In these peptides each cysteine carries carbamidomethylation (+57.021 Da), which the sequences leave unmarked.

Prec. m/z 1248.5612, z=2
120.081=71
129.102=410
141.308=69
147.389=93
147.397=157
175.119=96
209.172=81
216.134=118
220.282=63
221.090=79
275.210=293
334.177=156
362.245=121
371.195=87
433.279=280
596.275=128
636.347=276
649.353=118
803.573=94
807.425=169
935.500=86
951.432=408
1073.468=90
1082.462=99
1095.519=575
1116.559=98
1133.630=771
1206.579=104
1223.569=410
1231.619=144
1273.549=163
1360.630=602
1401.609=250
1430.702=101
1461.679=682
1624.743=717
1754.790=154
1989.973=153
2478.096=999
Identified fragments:
  275.210 y2 +KK
  362.245 y3 +S
  433.279 y4 +A
  649.353 y6 +SE
  807.425 y8 +GT
  1095.519 y10 +CQ
  1223.569 y11 +Q
  1360.630 y12 +H
  1461.679 y13 +T
  1624.743 y14 +Y
  221.090 b2 +YG
  334.177 b3 +L
  596.275 b5 +FD
  1273.549 b10
  1401.609 b11 +Q
  129.102 y1-H2O
  1073.468 y18-NH3 2+
  216.134 SK internal
  120.081 imm F
Best candidate: YGLFDFEYTHQCQGTSEASKK 0.99
Modifications: only the fixed ones; Molecular formula: C110H158N28O37S; Precursor error: +0.6 ppm; Matched intensity: 57%; Bonds covered: 13 of 20; Observed mass: 2495.108 Da; Order not shown by the fragments: Y1-G2, F4-D5, F6-E7, C12-Q13, G14-T15, S16-E17

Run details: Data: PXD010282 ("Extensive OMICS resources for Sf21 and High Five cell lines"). The study covers Spodoptera frugiperda and Trichoplusia ni. Sample conditions: strain: High Five; material: cells; extract: tryptic peptides, high pH reversed-phase prefractionated; method: MaxQuant Andromeda peak list, HCD FTMS. Protease used: trypsin. The peak lists were processed by MaxQuant, which moves fragments of known charge to their 1+ m/z.